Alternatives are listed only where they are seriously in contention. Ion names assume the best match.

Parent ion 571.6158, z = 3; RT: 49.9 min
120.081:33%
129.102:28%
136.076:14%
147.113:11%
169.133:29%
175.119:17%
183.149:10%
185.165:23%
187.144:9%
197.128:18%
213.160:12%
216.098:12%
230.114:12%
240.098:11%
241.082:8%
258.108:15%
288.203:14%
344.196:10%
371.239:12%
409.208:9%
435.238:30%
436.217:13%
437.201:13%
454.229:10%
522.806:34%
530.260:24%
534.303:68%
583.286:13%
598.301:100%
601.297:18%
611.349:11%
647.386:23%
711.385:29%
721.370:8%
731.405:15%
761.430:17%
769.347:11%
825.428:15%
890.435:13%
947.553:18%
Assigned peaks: 120.081 [Imm-F], 136.076 [Imm-Y], 169.133 [int PV-CO], 175.119 [y1], 197.128 [int PV], 216.098 [int TN], 230.114 [a2], 240.098 [b2-H2O], 241.082 [b2-NH3], 258.108 [b2], 288.203 [y2], 344.196 [int PVF], 371.239 [y3-CH4SO], 435.238 [y3], 436.217 [b4-H2O], 437.201 [b4-NH3], 454.229 [b4], 530.260 [int PVFAD], 534.303 [y4-CH4SO], 583.286 [b5-H2O], 598.301 [y4], 601.297 [b5], 647.386 [y5-CH4SO], 711.385 [y5], 761.430 [y6-CH4SO], 769.347 [b7-H2O], 825.428 [y6]
Assignment: QEPVFADTNIYM(+15.99)LR, high
Molecular formula: C76H117N19O24S | Monoisotopic mass: 1711.8240 Da | Backbone bonds with an ion: 9 of 13 | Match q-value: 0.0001 | Organism: Homo sapiens | Neutral mass: 1711.826 Da | Residues whose order the peaks leave open: Q1-E2, P3-V4, A6-T8

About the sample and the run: Origin (species): Homo sapiens. The protein sample was treated with trypsin for digestion. Mass spectrometer: Q Exactive. Fragmentation method: HCD.